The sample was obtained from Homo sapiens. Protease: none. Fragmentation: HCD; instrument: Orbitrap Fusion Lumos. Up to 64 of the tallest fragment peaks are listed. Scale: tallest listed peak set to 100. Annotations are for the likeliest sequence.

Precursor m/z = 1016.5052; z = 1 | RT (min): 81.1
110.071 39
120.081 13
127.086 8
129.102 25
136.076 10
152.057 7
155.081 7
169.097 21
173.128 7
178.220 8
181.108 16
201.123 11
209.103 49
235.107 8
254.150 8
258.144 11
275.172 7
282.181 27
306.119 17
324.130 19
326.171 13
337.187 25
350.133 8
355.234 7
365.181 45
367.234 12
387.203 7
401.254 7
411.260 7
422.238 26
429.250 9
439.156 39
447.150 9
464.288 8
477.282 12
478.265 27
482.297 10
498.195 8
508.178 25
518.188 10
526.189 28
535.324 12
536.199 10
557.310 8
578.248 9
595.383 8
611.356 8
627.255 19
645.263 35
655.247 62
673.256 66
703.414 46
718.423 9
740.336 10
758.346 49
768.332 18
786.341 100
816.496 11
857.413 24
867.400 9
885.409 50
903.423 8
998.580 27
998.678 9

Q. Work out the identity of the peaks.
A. 209.10: b(2) +HA, 324.13: b(3) +D, 439.16: b(4) +D, 526.19: b(5) +S, 673.26: b(6) +F, 786.34: b(7) +L, 885.41: b(8) +V, 508.18: b(5)-H2O, 655.25: b(6)-H2O, 768.33: b(7)-H2O, 867.40: b(8)-H2O, 181.11: a(2), 498.20: a(5), 645.26: a(6), 758.35: a(7), 857.41: a(8), 235.11: int. SF, 350.13: int. DSF, 110.07: H immonium, 120.08: F immonium

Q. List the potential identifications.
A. {"HADDSFLVL": "99%"}

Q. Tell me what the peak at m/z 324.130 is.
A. Peak m/z 324.130 -> b(3): the first 3 residues (HAD), charge 1+.

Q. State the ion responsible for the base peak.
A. m/z 786.341: b(7), the first 7 residues (HADDSFL), charge 1+.